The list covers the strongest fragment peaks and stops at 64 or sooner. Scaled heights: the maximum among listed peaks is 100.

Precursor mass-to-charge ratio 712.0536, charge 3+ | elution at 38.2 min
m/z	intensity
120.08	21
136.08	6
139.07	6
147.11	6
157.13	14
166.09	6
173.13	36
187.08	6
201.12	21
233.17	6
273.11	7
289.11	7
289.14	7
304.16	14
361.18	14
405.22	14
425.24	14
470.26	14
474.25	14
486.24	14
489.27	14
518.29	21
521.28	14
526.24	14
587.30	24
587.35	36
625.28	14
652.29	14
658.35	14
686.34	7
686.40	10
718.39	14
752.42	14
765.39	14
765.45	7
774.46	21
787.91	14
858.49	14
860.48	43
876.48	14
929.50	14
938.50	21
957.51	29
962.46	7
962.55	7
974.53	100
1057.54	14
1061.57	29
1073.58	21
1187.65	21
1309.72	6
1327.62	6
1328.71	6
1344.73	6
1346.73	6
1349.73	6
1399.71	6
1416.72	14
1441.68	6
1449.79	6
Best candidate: SLASFVLASANVNSSVILGER (prob. 99%)
Elemental formula: C93H156N26O31
Precursor mass error: -1.9 ppm
Cleavages seen: 10 of 20
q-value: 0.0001
Precursor neutral mass: 2133.139 Da
Peak identities:
- 304.16: y_2
- 361.18: y_3
- 587.35: y_5
- 860.48: y_8
- 974.53: y_9
- 1073.58: y_10
- 1187.65: y_11
- 1416.72: y_14
- 201.12: b_2
- 876.48: b_9
- 1061.57: b_11
- 957.51: y_9-NH3
- 1328.71: y_13-NH3
- 1399.71: y_14-NH3
- 929.50: b_10-H2O
- 173.13: a_2
- 289.11: int(NSS)

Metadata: The sample: organism: Schwanniomyces etchellsii; strain: CECT 11406; material: yeast cells. The sample was digested using trypsin. The peptides were measured on TripleTOF 6600+.